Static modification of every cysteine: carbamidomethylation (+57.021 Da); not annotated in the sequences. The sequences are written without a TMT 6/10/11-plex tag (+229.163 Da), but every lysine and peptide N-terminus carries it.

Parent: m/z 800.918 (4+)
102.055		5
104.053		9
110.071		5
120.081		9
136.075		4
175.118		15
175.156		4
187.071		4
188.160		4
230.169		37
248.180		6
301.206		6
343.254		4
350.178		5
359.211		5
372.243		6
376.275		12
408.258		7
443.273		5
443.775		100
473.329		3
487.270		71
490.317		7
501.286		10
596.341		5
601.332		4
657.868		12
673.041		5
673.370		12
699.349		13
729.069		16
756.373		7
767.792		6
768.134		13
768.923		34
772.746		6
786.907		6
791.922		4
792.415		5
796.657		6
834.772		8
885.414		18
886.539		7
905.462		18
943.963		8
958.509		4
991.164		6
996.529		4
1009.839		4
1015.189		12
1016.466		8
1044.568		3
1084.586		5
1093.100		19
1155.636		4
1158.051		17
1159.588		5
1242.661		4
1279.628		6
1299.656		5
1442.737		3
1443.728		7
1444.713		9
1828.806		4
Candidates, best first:
- AADPDGEMPATEKDLAEDAPWKR 0.99
Molecular formula: C131[13C]12H225N32[15N]3O45S | Explained intensity: 67% | Backbone bonds with an ion: 16 of 22 | Neutral mass: 3199.643 Da
Annotation: {"y(1)": 175.118, "y(4)^2+": 408.258, "y(5)": 886.539, "y(5)^2+": 443.775, "y(6)^2+": 501.286, "y(8)^2+": 601.332, "y(9)^2+": 657.868, "y(11)^3+": 596.341, "y(13)^3+": 673.041, "y(14)^2+": 1044.568, "y(15)^2+": 1093.100, "y(15)^3+": 729.069, "y(16)^3+": 772.746, "y(18)^3+": 834.772, "y(20)^3+": 905.462, "b(1)": 301.206, "b(2)": 372.243, "b(3)": 487.270, "b(5)": 699.349, "b(6)": 756.373, "b(7)": 885.414, "b(8)": 1016.466, "b(14)^2+": 943.963, "b(18)^2+": 1158.051, "y(15)-17^2+": 1084.586, "y(18)-18^2+": 1242.661, "prec-17^4+": 796.657, "int. AD": 187.071, "imm E": 102.055, "imm M": 104.053, "cleaved tag": 230.169}

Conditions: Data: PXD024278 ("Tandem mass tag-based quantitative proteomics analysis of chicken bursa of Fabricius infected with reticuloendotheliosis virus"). The sample was sourced from Gallus gallus. Recorded for this sample: strain: specific-pathogen-free chicken; material: bursa of Fabricius; fraction: 5. Protease used: trypsin. Spectra were acquired by HCD fragmentation; the instrument was Q Exactive Plus.